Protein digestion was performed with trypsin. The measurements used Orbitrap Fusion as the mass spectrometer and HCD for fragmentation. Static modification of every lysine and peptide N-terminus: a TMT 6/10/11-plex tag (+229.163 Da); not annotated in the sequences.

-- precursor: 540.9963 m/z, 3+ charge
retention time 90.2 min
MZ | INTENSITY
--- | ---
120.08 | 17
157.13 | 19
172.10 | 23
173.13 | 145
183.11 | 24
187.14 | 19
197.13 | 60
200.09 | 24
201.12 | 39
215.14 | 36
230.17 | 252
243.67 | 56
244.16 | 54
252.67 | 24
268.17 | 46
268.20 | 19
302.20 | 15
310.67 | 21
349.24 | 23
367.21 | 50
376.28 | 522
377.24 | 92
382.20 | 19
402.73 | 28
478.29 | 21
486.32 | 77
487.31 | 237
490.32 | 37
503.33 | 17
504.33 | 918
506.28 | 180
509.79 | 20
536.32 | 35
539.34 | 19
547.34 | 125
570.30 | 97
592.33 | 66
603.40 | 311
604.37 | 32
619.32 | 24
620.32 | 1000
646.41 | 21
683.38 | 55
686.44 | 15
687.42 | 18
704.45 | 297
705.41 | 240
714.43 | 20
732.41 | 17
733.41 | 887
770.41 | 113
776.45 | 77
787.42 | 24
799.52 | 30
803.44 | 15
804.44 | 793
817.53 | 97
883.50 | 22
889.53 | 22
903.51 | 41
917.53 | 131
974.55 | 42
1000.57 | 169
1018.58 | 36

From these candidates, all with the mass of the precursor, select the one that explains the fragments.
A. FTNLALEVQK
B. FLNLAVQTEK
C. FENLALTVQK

FENLALTVQK, labeled C. Matched b and y ions per candidate: 12 for A, 4 for B and 14 for C.

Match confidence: secure
Peak assignments: {"620.32": "b3", "504.33": "y2", "733.41": "b4", "804.44": "b5", "376.28": "y1", "603.40": "y3", "704.45": "y4", "230.17": "whole tag", "705.41": "a4", "487.31": "y2-NH3", "506.28": "b2", "1000.57": "b7-H2O", "173.13": "int TV-CO", "917.53": "b6", "817.53": "y5", "377.24": "b1", "776.45": "a5", "486.32": "y2-H2O", "592.33": "a3", "197.13": "int LT-H2O", "244.16": "y2-NH3^2+", "201.12": "int TV", "1018.58": "b7", "215.14": "int LT", "799.52": "y5-H2O", "252.67": "y2^2+", "183.11": "int TV-H2O", "787.42": "b5-NH3", "349.24": "a1", "889.53": "a6", "478.29": "a2", "187.14": "int LT-CO", "687.42": "y4-NH3", "120.08": "imm. F", "686.44": "y4-H2O", "302.20": "y3^2+"}